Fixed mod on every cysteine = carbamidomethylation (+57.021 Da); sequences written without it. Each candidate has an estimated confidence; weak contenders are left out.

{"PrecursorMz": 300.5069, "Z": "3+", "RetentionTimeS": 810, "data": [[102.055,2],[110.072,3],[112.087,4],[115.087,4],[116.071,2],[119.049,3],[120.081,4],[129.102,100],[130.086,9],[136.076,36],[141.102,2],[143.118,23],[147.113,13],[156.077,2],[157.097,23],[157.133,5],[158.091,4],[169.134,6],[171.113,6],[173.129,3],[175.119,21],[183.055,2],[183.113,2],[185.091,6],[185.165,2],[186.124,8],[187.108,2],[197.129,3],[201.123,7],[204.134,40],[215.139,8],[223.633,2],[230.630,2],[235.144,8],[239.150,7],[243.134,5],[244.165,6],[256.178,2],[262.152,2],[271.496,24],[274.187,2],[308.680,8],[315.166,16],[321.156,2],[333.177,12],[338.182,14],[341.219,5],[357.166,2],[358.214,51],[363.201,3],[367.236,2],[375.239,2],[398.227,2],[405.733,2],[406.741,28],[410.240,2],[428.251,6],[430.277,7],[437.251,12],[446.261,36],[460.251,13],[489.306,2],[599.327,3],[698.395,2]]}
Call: SPVRPTSR
P(correct): 99%
Chemical formula: C37H66N14O12 | Theoretical neutral mass: 898.4985 Da | Observed mass: 898.499 Da | Residues whose order the peaks leave open: none
Fragment assignments: {"112.087": "R-NH3 immonium", "157.097": "a(2)", "158.091": "y(1)-NH3", "175.119": "y(1)", "185.091": "b(2)", "230.630": "y(4)²⁺", "262.152": "y(2)", "271.496": "y(7)³⁺", "308.680": "y(5)²⁺", "358.214": "y(6)²⁺", "363.201": "y(3)", "398.227": "y(7)-NH3²⁺", "406.741": "y(7)²⁺", "460.251": "y(4)", "599.327": "y(5)-NH3", "698.395": "y(6)-NH3"}

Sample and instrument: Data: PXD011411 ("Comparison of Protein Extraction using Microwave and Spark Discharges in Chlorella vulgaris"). Taxonomy: Chlorella vulgaris. Experimental condition: material: whole cells; treatment: spark discharge; extract: pellet; time: directly processed. The peptides result from digestion with trypsin. MS instrument: Q Exactive | fragmentation: HCD.